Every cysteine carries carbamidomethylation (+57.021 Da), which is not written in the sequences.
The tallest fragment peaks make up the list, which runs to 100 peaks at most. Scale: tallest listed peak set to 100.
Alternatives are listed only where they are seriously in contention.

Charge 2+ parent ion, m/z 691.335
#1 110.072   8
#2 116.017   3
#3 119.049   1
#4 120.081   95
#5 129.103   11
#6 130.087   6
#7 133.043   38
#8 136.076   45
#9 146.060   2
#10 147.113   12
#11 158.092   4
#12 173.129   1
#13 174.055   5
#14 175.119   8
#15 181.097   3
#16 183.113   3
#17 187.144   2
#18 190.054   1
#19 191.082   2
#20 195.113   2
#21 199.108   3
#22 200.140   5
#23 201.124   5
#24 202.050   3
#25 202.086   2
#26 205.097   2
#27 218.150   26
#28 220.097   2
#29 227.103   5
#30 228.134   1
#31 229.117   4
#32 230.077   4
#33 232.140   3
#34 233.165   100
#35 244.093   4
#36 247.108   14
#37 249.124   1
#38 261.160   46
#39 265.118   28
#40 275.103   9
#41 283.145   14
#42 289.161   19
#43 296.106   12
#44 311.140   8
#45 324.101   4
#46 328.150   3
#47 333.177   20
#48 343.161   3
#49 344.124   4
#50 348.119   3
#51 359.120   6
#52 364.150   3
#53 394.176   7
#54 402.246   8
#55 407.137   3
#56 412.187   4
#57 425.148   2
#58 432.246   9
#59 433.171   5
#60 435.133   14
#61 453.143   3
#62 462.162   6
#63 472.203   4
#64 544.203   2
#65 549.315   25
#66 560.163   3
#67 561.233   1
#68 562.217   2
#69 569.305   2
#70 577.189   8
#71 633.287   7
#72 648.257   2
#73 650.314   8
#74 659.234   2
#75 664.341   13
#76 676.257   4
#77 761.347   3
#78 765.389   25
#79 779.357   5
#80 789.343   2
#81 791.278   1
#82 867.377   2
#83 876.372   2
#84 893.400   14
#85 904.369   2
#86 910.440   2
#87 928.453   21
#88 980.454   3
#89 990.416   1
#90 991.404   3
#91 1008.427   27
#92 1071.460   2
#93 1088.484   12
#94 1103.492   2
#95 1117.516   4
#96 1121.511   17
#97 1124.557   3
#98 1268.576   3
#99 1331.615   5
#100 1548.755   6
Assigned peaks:
y1: 147.11
y2: 218.15
y3: 333.18
y4: 432.25
y5: 650.31
y6: 779.36
y7: 893.40
y8: 1008.43
y9: 1121.51
y10: 1268.58
b2: 261.16
y1-H2O: 129.10
y1-NH3: 130.09
y2-H2O: 200.14
y2-NH3: 201.12
y5-NH3: 633.29
y6-H2O: 761.35
y7-NH3: 876.37
y8-H2O: 990.42
y8-NH3: 991.40
y9-H2O: 1103.49
a2: 233.17
internal-ID: 229.12
internal-DN: 230.08
internal-NE: 244.09
internal-IDN: 343.16
internal-EW[Dioxidation]: 348.12
internal-DNE: 359.12
internal-W[Dioxidation]VD: 433.17
internal-NEW[Dioxidation]: 462.16
internal-IDNE: 472.20
internal-NEW[Dioxidation]V: 561.23
internal-EW[Dioxidation]VD: 562.22
internal-DNEW[Dioxidation]: 577.19
immonium F: 120.08
Match: LFIDNEW[Dioxidation]VDAK (90%)
Calculated monoisotopic mass: 1380.6561 Da
Matched intensity: 51%
Cleavages seen: 10 of 10
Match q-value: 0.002
Measured neutral mass: 1380.655 Da

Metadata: Species in the dataset: Spodoptera frugiperda and Trichoplusia ni. Sample details: strain: Sf21; material: cells; extract: tryptic peptides, high pH reversed-phase prefractionated; method: MaxQuant Andromeda peak list, HCD FTMS. For digestion, trypsin was used. Processing: isotope clusters collapsed and converted to charge 1; other peaks left as measured.